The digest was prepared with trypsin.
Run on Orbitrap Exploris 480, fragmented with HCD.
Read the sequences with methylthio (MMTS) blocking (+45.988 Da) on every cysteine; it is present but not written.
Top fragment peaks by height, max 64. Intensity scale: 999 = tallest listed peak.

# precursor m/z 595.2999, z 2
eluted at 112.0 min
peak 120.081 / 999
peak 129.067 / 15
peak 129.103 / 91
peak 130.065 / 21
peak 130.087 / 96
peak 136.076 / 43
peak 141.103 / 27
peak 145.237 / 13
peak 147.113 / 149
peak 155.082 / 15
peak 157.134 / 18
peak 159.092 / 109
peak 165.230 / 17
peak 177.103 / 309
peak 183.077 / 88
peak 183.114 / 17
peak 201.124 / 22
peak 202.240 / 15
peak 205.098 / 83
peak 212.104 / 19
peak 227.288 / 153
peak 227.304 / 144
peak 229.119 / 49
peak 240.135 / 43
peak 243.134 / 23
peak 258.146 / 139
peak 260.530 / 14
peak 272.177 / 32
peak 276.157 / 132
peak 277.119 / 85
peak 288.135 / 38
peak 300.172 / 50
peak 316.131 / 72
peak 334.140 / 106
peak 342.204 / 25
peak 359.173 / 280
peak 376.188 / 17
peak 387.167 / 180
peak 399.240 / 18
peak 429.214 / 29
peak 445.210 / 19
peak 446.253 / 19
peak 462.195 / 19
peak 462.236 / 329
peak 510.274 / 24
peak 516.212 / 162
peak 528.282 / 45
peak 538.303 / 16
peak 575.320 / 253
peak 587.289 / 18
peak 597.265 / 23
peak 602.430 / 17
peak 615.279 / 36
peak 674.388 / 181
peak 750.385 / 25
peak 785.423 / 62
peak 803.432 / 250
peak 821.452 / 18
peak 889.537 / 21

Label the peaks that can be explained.
y1 147.113; y2 276.157; y3 462.236; y4 575.320; y5 674.388; y6 803.432; b2 183.077; b4 387.167; b5 516.212; b6 615.279; y1-H2O 129.103; y1-NH3 130.087; y2-H2O 258.146; y3-NH3 445.210; y6-H2O 785.423; b6-H2O 597.265; a2 155.082; a3 212.104; a4 359.173; int. AG 129.067; int. GF-CO 177.103; int. EV-CO 201.124; int. GF 205.098; int. EV 229.119; int. IW-CO 272.177; int. FE 277.119; int. WE-CO 288.135; int. IW 300.172; int. WE 316.131; int. GFE 334.140; int. EVI 342.204; int. FEV 376.188; int. VIW 399.240; int. IWE 429.214; int. EVIW 528.282; immonium F 120.081; immonium W 159.092

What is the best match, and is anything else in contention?
(pyro)-QAGFEVIWEK
ID confidence: 0.99
Lower-ranked matches: none in contention

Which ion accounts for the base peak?
m/z 120.081 is assigned as immonium F, that is, the immonium ion of phenylalanine.

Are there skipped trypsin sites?
No.